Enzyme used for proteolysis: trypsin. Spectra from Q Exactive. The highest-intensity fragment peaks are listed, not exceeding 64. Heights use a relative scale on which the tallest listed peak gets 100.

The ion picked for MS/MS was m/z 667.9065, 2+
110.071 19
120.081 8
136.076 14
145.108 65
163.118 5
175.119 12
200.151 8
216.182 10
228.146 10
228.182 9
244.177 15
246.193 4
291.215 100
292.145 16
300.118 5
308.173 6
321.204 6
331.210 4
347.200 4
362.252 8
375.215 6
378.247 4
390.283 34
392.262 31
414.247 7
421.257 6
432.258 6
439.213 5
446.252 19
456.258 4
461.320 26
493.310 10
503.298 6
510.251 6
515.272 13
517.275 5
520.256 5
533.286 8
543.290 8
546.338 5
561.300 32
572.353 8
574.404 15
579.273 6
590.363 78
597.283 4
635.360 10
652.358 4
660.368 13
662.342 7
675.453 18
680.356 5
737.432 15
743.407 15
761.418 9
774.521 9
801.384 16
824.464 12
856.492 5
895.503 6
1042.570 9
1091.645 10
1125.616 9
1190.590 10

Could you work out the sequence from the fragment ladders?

With m/z 667.9065 and charge 2+, the precursor has a neutral mass of 1333.798 Da.

In the y series, reading runs from the C-terminus and begins at water plus a proton (19.018):
y1 291.215: +272.197 = K(+144.10)
y2 390.283: +99.068 = V
y3 461.320: +71.037 = A
y4 574.404: +113.084 = L/I
y5 675.453: +101.049 = T
y6 774.521: +99.068 = V
y ion 1091.645: +317.124 = maybe M + W; order not shown
Spacing between the final y ion and MH+: 243.16 = V with the terminal +144.10

b ions read from the N-terminal end; the starting point is a proton (1.007):
b1 244.177: +243.170 = V with the terminal +144.10
b2 331.210: +87.033 = S
b3 432.258: +101.048 = T
b4 561.300: +129.042 = E
b5 660.368: +99.068 = V
b6 761.418: +101.050 = T

[iTRAQ4plex]-VSTEVTLAVK[iTRAQ4plex], calculated mass 1333.806 Da, is the peptide that was matched. These steps cannot tell L from I.

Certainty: 99%
Peaks accounted for:
* 291.215 = y1
* 145.108 = tag ion
* 390.283 = y2
* 561.300 = b4
* 461.320 = y3
* 675.453 = y5
* 574.404 = y4
* 743.407 = b6-H2O
* 244.177 = b1
* 660.368 = b5
* 216.182 = a1
* 1091.645 = y9
* 774.521 = y6
* 761.418 = b6
* 543.290 = b4-H2O
* 414.247 = b3-H2O
* 432.258 = b3
* 856.492 = b7-H2O
* 331.210 = b2